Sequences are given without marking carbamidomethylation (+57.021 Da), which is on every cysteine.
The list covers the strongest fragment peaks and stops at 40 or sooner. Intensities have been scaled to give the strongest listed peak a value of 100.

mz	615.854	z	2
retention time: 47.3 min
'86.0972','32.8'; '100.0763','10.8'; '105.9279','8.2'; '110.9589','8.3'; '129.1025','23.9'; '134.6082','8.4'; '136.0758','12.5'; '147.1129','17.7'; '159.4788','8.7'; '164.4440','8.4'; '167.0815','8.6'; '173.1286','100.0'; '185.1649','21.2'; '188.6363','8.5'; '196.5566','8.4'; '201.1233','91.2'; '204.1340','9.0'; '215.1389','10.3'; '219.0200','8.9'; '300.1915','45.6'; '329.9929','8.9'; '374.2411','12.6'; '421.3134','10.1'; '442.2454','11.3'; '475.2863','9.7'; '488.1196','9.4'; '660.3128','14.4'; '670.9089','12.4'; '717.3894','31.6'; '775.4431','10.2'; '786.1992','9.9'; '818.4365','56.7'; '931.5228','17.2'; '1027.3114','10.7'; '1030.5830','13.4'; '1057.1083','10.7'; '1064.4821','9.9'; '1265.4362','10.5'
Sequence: TVVITGANTGIGK, very high
Mods: none | Molecular formula: C53H95N15O18 | Monoisotopic mass: 1229.6980 Da | Backbone bonds with an ion: 8 of 12 | Measured neutral mass: 1229.693 Da | Stretches of unproven order: T1-V2, G6-N8, G10-I11
Assigned peaks: 86.0972: immonium L/I, 129.1025: y1-18, 147.1129: y1, 173.1286: a2, 201.1233: b2, 204.1340: y2, 215.1389: internal IT, 300.1915: b3, 374.2411: y4, 475.2863: y5, 717.3894: y8, 818.4365: y9, 931.5228: y10, 1030.5830: y11

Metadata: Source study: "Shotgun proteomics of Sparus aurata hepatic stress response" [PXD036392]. organism=Sparus aurata. Experimental condition: material: liver; trial: overcrowding; time: 54 days. The enzyme used for digestion was trypsin. Instrument = Q Exactive.